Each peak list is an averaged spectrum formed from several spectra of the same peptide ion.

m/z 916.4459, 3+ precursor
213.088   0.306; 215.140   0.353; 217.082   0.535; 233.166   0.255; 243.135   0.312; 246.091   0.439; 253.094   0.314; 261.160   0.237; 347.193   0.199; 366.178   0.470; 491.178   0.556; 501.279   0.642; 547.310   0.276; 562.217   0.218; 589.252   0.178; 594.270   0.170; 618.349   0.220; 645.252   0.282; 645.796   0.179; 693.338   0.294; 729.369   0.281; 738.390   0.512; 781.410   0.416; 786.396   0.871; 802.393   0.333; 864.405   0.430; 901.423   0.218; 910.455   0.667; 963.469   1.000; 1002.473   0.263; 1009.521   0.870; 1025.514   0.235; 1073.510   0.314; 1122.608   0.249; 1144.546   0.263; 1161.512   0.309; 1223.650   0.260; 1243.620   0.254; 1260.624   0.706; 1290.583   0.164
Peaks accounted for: 347.193 (y3), 547.310 (y5), 618.349 (y6), 781.410 (y7), 910.455 (y8), 1009.521 (y9), 1122.608 (y10), 1223.650 (y11), 253.094 (b2), 366.178 (b3), 594.270 (b5), 693.338 (b6), 864.405 (b8), 963.469 (b9), 1144.546 (b21 2+), 213.088 (int. PD), 215.140 (int. TL), 491.178 (int. PDYD), 562.217 (int. PDYDA)
Potential peptides:
* DHLPMVGNVPDYDATLVEYASLAEK, probability 98%
Modifications: none | Intensity explained: 50% | Bonds covered: 15 of 24

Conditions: The analysed material came from Escherichia coli. Peptide fragmentation: HCD.